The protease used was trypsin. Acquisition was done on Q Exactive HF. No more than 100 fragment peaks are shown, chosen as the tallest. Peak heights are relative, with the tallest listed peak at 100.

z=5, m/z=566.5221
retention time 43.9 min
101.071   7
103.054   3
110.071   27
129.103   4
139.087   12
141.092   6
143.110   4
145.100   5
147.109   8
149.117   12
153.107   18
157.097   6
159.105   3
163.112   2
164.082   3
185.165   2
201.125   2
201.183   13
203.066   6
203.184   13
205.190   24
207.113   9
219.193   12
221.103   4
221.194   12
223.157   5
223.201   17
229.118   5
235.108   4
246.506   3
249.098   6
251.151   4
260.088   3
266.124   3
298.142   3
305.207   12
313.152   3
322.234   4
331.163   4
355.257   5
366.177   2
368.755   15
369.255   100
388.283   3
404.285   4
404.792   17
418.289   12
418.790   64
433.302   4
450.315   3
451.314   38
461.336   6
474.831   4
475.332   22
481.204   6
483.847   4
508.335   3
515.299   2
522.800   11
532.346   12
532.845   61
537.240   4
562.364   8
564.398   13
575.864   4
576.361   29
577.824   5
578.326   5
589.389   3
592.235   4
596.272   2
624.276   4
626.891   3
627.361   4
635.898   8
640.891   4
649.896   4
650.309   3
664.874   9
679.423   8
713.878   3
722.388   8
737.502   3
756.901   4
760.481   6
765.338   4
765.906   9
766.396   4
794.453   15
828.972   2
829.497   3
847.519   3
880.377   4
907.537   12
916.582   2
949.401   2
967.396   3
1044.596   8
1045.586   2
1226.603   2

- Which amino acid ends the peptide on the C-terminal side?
  Lysine [K].

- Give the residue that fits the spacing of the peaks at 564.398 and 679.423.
  Observed 115.025, residue mass 115.027, matched to aspartate (D).

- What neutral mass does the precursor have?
  2827.574 Da, obtained as 5 × (m/z − 1.00728).

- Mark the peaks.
  101.071 -> imm(Q); 110.071 -> imm(H); 129.103 -> internal GV-CO; 157.097 -> internal GV; 203.066 -> internal DS; 207.113 -> internal SF-CO; 229.118 -> internal LD; 235.108 -> internal SF; 251.151 -> internal HL; 260.088 -> internal SN(deam)G; 266.124 -> internal QH; 366.177 -> internal HLD; 369.255 -> b1++; 418.790 -> b2++; 433.302 -> y1-H2O+; 451.314 -> y1+; 475.332 -> b3++; 481.204 -> internal HLDD; 522.800 -> y6++; 532.845 -> b4++; 564.398 -> y2+; 576.361 -> b5++; 577.824 -> y7-H2O++; 578.326 -> y7-NH3++; 627.361 -> y8-H2O++; 640.891 -> b6-H2O++; 649.896 -> b6++; 664.874 -> y9++; 679.423 -> y3+; 713.878 -> y10-NH3++; 722.388 -> y10++; 737.502 -> b1+; 756.901 -> y11-H2O++; 765.906 -> y11++; 794.453 -> y4+; 828.972 -> b10++; 907.537 -> y5+; 1044.596 -> y6+

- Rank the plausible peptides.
  #1 (itraq8)-K(itraq8)VLDSFSN(deam)GVQHLDDLK(itraq8) - secure